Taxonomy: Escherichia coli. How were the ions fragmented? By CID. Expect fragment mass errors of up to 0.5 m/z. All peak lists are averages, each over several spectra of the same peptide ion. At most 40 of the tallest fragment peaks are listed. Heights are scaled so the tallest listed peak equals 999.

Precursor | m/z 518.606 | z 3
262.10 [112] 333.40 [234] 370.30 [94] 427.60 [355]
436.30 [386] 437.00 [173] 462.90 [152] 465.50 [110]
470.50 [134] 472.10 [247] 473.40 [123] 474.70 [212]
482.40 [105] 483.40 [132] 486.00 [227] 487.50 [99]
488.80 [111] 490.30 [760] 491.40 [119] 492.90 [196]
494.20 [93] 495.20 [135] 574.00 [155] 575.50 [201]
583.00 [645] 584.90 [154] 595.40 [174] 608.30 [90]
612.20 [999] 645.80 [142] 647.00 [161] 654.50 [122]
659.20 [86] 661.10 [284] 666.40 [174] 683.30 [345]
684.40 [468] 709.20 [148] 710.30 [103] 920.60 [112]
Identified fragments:
| m/z | ion |
|---|---|
| 262.10 | y2 |
| 436.30 | y9²⁺ |
| 472.10 | y10²⁺ |
| 612.20 | b6 |
| 683.30 | b7 |
| 583.00 | b12²⁺ |
| 647.00 | b14²⁺ |
| 574.00 | b12-H2O²⁺ |
Candidate: NTGNPQAPGTLIGASR
How sure: 0.90
Mods: none
Matched intensity: 34%
Species: Escherichia coli
Order not shown by the fragments: N1-Q6, P8-I12, G13-A14, S15-R16